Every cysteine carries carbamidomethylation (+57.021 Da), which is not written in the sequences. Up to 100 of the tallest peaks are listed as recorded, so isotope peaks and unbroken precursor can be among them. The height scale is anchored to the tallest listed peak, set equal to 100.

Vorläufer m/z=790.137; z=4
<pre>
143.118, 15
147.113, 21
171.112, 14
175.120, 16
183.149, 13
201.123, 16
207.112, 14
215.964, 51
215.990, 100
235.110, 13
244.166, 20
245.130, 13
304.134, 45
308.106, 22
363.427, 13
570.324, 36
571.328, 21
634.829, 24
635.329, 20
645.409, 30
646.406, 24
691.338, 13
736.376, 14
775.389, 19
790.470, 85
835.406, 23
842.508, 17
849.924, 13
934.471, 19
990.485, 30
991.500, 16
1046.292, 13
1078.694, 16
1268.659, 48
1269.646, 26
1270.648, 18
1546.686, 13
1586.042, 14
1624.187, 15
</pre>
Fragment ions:
147.113,y1 +K
1268.659,y12
634.829,y12++
849.924,y16++
835.406,b7
934.471,b8 +V
1546.686,b13
635.329,y12++ M+1
ID: YSIQNTQVAFCFSETIPAPTGKNEAQQK (low, 60%)
Measured neutral mass: 3156.519 Da

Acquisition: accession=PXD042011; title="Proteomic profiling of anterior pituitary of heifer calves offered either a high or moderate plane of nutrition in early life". Species: Bos taurus. Frozen pituitary tissue was bead-homogenised and the protein extracted, then digested with the PreOmics iST kit. Label-free LC-MS/MS used an M-Class UPLC coupled to a Q Exactive HF-X in random order. Proteins were quantified with MaxQuant. The sample: material: anterior pituitary; time: 21 weeks of age. The sample was digested using trypsin. Acquired with HCD fragmentation.